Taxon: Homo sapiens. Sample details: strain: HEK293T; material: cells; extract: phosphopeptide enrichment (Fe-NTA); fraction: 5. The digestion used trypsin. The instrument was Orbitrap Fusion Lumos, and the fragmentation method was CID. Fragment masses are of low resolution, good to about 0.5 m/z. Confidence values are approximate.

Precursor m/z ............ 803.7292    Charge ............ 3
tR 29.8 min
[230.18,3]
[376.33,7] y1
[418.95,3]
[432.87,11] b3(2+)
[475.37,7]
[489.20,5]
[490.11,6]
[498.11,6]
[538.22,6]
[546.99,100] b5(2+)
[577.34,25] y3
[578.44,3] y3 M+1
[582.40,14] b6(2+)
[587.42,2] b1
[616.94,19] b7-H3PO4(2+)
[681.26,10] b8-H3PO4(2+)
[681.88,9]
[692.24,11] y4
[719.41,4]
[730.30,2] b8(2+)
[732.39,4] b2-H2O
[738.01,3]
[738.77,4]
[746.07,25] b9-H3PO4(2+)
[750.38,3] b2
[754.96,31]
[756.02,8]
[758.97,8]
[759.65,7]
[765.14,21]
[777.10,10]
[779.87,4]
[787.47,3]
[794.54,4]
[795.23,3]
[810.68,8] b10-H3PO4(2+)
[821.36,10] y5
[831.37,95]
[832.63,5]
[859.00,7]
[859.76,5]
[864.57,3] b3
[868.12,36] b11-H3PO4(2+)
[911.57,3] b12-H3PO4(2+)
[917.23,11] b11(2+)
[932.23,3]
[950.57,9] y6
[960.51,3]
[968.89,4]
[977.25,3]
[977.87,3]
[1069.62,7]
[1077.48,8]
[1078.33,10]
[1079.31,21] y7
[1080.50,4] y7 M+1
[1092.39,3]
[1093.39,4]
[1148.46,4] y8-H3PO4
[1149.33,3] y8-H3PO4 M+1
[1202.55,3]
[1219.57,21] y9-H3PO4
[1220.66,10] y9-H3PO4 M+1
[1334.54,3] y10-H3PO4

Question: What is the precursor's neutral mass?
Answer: It is 2408.166 Da, since (m/z − 1.00728) × 3 gives that value.

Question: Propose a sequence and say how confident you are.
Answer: [+229.1629]-K[+229.1629]YNLDAS[+79.9663]EEEDSNK[+229.1629]
Reliability: confident, 99%